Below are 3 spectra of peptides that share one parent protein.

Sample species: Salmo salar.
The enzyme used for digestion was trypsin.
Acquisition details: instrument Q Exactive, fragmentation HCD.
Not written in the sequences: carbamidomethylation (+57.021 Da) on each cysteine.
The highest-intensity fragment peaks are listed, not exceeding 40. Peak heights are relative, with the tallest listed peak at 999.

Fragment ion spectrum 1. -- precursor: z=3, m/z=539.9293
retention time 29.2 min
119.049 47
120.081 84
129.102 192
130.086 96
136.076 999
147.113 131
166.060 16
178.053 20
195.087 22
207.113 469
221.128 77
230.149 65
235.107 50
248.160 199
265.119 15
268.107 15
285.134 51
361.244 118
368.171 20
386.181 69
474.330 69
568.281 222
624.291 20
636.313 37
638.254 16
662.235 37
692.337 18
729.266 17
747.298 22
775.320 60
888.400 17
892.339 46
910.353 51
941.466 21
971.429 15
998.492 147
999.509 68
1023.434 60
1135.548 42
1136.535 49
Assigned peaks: {"147.113": "y1 +K", "248.160": "y2 +T", "361.244": "y3 +L", "474.330": "y4 +I", "941.466": "y8", "998.492": "y9 +G", "1135.548": "y10 +H", "568.281": "y10++", "692.337": "y12++ +TF", "235.107": "b2 +AY", "129.102": "y1-H2O", "130.086": "y1-NH3", "230.149": "y2-H2O", "207.113": "a2", "195.087": "internal HG", "265.119": "internal YT", "285.134": "internal FH", "368.171": "internal TFH-H2O", "386.181": "internal TFH", "120.081": "imm. F", "136.076": "imm. Y"}
Likeliest peptide: AYTFHGGCSYILTK
Reliability: high

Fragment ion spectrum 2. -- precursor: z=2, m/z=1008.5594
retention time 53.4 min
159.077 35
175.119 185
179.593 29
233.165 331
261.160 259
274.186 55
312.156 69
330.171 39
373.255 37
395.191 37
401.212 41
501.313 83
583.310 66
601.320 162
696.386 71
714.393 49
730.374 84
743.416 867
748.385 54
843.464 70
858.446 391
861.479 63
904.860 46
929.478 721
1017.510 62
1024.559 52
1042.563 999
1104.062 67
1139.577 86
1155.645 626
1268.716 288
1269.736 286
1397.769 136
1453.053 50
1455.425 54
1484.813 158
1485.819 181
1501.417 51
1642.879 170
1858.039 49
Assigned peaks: {"175.119": "y1 +R", "274.186": "y2 +V", "373.255": "y3 +V", "501.313": "y4 +Q", "743.416": "y7 +GNA", "858.446": "y8 +D", "929.478": "y9 +A", "1042.563": "y10 +L", "1155.645": "y11 +I", "1268.716": "y12 +L", "1397.769": "y13 +E", "1484.813": "y14 +S", "1642.879": "y16 +GT", "261.160": "b2 +LF", "748.385": "b7", "861.479": "b8 +L", "1024.559": "y10-H2O", "730.374": "b7-H2O", "843.464": "b8-H2O", "233.165": "a2", "159.077": "internal GT", "1485.819": "y14 isotope"}
Likeliest peptide: LFLGTSELILADGNAQVVR
Reliability: high

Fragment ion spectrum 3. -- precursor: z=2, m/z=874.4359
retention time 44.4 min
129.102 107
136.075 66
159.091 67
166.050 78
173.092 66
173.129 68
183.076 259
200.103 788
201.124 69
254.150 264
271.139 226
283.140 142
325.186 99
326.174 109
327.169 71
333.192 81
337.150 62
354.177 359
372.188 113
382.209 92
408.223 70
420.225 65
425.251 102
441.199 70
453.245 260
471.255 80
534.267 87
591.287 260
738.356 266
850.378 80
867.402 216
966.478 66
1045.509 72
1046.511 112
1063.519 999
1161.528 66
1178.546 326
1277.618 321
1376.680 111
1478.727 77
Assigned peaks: {"333.192": "y2 +WK", "420.225": "y3 +S", "534.267": "y4 +N", "591.287": "y5 +G", "738.356": "y6 +F", "867.402": "y7 +E", "966.478": "y8 +V", "1063.519": "y9 +P", "1178.546": "y10 +D", "1277.618": "y11 +V", "1376.680": "y12 +V", "200.103": "b2 +AQ", "271.139": "b3 +A", "372.188": "b4 +T", "471.255": "b5 +V", "129.102": "y1-H2O", "850.378": "y7-NH3", "1045.509": "y9-H2O", "1161.528": "y10-NH3", "183.076": "b2-NH3", "354.177": "b4-H2O", "453.245": "b5-H2O", "173.092": "internal AT", "173.129": "internal TV-CO", "201.124": "internal TV", "441.199": "internal DPVE", "159.091": "imm. W"}
Likeliest peptide: AQATVVDPVEFGNSWK
Reliability: high

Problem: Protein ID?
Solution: Mucin-5AC (LOC106562293, A0ABM3CII3).

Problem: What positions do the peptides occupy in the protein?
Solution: AYTFHGGCSYILTK (423-436), LFLGTSELILADGNAQVVR (950-968), AQATVVDPVEFGNSWK (1035-1050).

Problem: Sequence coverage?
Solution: 49 of 1259 residues, which is 4%.